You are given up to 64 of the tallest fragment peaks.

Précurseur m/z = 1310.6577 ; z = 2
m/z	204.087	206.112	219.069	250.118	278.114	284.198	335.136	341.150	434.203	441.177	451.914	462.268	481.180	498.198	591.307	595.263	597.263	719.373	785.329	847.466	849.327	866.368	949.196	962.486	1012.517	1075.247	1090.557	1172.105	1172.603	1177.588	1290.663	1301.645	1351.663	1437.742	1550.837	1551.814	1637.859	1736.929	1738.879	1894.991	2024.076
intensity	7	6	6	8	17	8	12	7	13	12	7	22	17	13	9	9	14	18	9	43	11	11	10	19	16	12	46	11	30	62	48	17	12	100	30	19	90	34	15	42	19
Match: YNYGVEGTVSIFLSGADKQETSVR (firm, 99%)
Formula: C115H178N30O40
Theoretical neutral mass: 2619.2817 Da
Matched intensity: 79%
Bonds covered: 17 of 23
Precursor neutral mass: 2619.301 Da
Annotation: y(13) 1437.742 | y(15) 1637.859 | y(11) 1177.588 | y(12) 1290.663 | y(10) 1090.557 | y(7) 847.466 | y(18) 1894.991 | y(16) 1736.929 | y(14) 1550.837 | y(4) 462.268 | y(8) 962.486 | y(6) 719.373 | b(4)-17 481.180 | b(2) 278.114 | parent-18^2+ 1301.645 | y(19)^2+ 1012.517 | b(5) 597.263 | b(4) 498.198 | int. NYGV 434.203 | b(3) 441.177 | int. NYG 335.136 | b(8)-18 866.368 | y(22)^2+ 1172.105 | y(5) 591.307 | a(2) 250.118

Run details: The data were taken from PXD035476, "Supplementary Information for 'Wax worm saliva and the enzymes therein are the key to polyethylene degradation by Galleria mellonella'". organism=Galleria mellonella. Saliva diluted in Tris-Cl/NaCl/DTT/glycerol buffer; tryptic peptides separated on Easy-nLC 1000 with PepMap C18 (15 cm), 60 min gradient; Q Exactive HF, data-dependent top-15 HCD, positive mode; Sequest/Proteome Discoverer search. Sample details: material: saliva; time: larva; medium: beeswax. Peptides were generated by digestion with trypsin. The spectra were recorded on Q Exactive HF.